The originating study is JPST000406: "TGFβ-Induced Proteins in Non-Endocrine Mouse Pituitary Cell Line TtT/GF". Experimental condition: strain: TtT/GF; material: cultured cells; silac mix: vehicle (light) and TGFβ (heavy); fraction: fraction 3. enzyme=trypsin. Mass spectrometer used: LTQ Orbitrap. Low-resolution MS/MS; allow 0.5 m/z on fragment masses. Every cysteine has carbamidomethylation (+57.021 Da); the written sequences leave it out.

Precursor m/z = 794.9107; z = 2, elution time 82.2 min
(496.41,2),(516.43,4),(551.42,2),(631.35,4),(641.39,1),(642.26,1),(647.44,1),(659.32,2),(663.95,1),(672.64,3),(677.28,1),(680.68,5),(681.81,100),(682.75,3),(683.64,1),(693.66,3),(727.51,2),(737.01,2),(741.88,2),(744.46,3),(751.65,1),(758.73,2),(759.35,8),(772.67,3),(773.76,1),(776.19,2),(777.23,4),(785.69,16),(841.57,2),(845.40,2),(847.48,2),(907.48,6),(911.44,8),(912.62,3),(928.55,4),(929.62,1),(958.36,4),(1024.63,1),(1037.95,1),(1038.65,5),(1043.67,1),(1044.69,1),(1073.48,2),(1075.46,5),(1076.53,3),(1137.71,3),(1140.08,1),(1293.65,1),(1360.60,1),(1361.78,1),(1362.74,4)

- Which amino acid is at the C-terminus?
  R, that is, arginine.

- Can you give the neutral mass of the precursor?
  1587.807 Da [(m/z − 1.00728) × 2].

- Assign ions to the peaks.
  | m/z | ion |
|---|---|
| 516.43 | y4 |
| 631.35 | y5 |
| 681.81 | y11(2+) |
| 744.46 | y6 |
| 785.69 | precursor-H2O(2+) |
| 845.40 | b7 |
| 907.48 | y7 |
| 1038.65 | y8 |
| 1137.71 | y9 |
| 1362.74 | y11 |

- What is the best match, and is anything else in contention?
  LLPQVMYLDGYDR[Label:13C(6)] [firm, 99%]

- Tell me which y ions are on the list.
  y4, y5, y6, y7, y8, y9 and y11.